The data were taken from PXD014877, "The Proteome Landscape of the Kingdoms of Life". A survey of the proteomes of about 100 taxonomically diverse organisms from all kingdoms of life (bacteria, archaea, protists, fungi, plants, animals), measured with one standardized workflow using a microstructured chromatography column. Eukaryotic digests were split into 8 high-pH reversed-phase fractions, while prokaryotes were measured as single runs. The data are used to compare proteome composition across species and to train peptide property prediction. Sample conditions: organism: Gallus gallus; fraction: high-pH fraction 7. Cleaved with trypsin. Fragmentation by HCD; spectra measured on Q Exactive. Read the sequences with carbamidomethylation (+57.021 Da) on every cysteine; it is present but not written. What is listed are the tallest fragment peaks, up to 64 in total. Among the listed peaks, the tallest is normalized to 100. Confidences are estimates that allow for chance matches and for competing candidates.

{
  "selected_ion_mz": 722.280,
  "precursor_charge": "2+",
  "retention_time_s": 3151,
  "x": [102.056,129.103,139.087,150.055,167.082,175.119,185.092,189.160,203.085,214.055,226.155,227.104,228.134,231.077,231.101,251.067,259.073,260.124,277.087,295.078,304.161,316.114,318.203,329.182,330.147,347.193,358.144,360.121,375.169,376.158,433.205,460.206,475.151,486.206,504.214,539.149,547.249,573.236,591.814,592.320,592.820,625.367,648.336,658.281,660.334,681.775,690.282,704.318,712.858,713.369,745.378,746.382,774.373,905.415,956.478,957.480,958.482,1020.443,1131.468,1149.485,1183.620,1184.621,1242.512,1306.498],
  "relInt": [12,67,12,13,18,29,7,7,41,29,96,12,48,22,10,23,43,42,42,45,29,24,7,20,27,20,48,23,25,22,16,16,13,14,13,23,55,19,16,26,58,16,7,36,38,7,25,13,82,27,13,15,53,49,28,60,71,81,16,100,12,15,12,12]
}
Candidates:
1. M(ox)M(ox)EDMNLNEER, high
PTMs: oxidation on M1 and oxidation on M2
Chemical formula: C54H90N16O24S3
Calculated mass: 1442.5476 Da
Share of listed intensity explained: 32%
Neutral mass: 1442.545 Da
Stretches of unproven order: none
Marked peaks: 175.119 y1, 304.161 y2, 433.205 y3, 547.249 y4, 660.334 y5, 774.373 y6, 905.415 y7, 1020.443 y8, 1149.485 y9, 295.078 b2, 539.149 b4, 1131.468 y9-H2O, 360.121 b3-CH4SO, 475.151 b4-CH4SO, 690.282 prec-CH4SO^2+, 102.056 imm E